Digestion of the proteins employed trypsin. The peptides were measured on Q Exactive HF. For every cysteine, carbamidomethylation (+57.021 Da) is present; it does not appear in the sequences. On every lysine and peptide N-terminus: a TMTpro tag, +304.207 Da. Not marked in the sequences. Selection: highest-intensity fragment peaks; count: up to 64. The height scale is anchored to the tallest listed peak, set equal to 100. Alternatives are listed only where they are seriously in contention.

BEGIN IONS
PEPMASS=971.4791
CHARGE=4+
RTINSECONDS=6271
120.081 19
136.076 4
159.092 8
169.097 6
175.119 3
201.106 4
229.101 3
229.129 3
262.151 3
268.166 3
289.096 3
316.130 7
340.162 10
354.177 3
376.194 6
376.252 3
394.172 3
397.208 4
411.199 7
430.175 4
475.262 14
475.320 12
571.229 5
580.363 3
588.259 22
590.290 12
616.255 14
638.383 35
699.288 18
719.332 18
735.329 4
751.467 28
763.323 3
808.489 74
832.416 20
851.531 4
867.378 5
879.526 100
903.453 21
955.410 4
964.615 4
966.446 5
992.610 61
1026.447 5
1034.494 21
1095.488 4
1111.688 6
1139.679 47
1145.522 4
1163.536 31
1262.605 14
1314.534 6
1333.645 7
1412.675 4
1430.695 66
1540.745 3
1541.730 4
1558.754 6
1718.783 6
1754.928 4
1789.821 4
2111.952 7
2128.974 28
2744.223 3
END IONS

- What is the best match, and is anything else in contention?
  AVYIGALFPMSGGWPGGQACQPAVEMALEDVNSR 99%

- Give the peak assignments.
  120.081 (F immonium) | 136.076 (Y immonium) | 159.092 (W immonium) | 169.097 (int. PA) | 175.119 (y1) | 201.106 (int. PM-CO) | 229.101 (int. PM) | 229.129 (y4-H2O^2) | 262.151 (y2) | 268.166 (int. PAV) | 289.096 (int. CQ) | 316.130 (int. PMS) | 340.162 (int. PGGQ) | 376.194 (y3) | 376.252 (b1) | 397.208 (int. PAVE) | 411.199 (int. PGGQA) | 430.175 (int. PMSGG) | 475.262 (y4) | 475.320 (b2) | 571.229 (int. PGGQAC) | 590.290 (y5) | 616.255 (int. PMSGGW) | 638.383 (b3) | 719.332 (y6) | 751.467 (b4) | 808.489 (b5) | 832.416 (y7) | 851.531 (a6) | 879.526 (b6) | 903.453 (y8) | 964.615 (a7) | 992.610 (b7) | 1034.494 (y9) | 1111.688 (a8) | 1139.679 (b8) | 1145.522 (y10-H2O) | 1163.536 (y10) | 1262.605 (y11) | 1333.645 (y12) | 1412.675 (y13-H2O) | 1430.695 (y13) | 1540.745 (y14-H2O) | 1541.730 (y14-NH3) | 1558.754 (y14) | 1718.783 (y15) | 1754.928 (b14) | 1789.821 (y16) | 2111.952 (y20-NH3) | 2128.974 (y20) | 2744.223 (y26)

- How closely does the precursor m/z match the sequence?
  By calculation the m/z is 971.4789, which means an error of +0.2 ppm.

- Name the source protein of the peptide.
  Gamma-aminobutyric acid type B receptor subunit 1 (Gabbr1, Q9Z0U4), residues 168 to 201.

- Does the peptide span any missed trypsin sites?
  No missed cleavages.

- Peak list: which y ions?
  y1, y2, y3, y4, y5, y6, y7, y8, y9, y10, y11, y12, y13, y14, y15, y16, y20 and y26.